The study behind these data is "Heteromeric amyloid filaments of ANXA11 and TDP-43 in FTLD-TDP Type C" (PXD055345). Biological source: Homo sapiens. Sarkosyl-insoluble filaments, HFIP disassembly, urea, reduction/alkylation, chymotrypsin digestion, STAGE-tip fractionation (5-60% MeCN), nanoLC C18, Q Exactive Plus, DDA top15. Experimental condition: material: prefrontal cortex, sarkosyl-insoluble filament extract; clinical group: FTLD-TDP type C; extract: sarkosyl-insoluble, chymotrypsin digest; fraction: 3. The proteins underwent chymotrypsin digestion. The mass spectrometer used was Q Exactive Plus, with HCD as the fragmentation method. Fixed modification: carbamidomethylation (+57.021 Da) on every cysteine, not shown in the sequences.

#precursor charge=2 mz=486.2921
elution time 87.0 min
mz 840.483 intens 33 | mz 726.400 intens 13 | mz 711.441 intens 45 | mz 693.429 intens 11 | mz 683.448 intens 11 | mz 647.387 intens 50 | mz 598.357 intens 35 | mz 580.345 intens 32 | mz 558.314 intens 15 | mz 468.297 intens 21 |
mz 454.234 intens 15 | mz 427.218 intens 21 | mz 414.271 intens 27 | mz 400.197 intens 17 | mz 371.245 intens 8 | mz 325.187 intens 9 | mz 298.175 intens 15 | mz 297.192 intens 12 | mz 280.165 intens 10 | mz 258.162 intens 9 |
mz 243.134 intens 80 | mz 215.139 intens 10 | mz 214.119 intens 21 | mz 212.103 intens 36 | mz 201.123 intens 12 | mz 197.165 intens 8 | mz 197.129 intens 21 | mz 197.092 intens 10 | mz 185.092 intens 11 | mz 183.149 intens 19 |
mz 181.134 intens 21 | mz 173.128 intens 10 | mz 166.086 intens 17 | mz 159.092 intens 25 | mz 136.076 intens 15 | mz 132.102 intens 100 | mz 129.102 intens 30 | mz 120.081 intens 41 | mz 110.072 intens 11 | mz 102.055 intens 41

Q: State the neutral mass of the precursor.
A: The expression (m/z − 1.00728) × 2 evaluates to 970.570 Da.

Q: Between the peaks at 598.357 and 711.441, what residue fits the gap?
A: Gap of 113.084 observed, consistent with residue mass 113.084 for leucine or isoleucine (L/I).

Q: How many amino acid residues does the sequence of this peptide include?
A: 9 residues.

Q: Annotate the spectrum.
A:
- 132.102: y1 +L
- 558.314: y5
- 414.271: b4
- 598.357: b6 +PS
- 711.441: b7 +L
- 840.483: b8 +E
- 243.134: y2-H2O
- 580.345: b6-H2O
- 693.429: b7-H2O
- 683.448: a7
- 280.165: internal-LPS-H2O
- 298.175: internal-LPS
- 427.218: internal-PSLE
- 102.055: E immonium

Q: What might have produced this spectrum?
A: KTALPSLEL
Certainty: 99%
Competing matches: nothing close

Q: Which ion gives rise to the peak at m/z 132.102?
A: mz=132.102; ion=y1; description=the last residue (L), charge 1+

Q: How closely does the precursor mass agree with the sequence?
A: Since the calculated m/z is 486.2922, the error works out to -0.3 ppm.

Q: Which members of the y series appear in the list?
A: y1 and y5.